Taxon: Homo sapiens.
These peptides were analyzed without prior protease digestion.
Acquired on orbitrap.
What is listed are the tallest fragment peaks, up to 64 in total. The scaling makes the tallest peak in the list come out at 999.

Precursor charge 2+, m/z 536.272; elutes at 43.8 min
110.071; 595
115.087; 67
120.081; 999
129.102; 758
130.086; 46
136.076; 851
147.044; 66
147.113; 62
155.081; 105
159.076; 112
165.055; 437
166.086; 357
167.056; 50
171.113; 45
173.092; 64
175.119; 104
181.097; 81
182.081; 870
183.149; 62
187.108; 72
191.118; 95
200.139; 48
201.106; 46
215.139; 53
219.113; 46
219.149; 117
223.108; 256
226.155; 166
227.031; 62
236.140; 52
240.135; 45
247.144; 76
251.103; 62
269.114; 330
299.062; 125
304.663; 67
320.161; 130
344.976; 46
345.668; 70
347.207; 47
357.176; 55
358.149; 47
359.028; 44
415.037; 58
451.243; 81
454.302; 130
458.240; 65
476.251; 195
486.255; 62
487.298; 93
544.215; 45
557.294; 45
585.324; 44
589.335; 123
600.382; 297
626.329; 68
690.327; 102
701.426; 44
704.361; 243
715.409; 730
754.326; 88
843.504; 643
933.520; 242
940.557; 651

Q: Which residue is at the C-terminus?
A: Tyrosine, written Y.

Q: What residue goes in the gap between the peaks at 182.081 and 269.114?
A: Difference 87.033, in line with serine (S) (residue mass 87.032).

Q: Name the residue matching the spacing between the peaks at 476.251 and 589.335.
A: The peaks are 113.084 apart, matching leucine or isoleucine (L/I) with residue mass 113.084.

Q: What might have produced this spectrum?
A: FAKEIDVSY (0.99)

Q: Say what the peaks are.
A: 120.081 [imm(F)] | 182.081 [y1+] | 136.076 [imm(Y)] | 269.114 [y2+] | 704.361 [b6+] | 476.251 [b4+] | 589.335 [b5+] | 191.118 [a2+] | 458.240 [b4-H2O+] | 251.103 [y2-H2O+] | 486.255 [internal KEID] | 347.207 [b3+] | 219.113 [b2+]
Apparently also in the isolation window: MPKDIQLAR [z=2] - 175.119 [y1+] | 487.298 [y4+] | 600.382 [y5+] | 715.409 [y6+] | 843.504 [y7+] | 940.557 [y8+]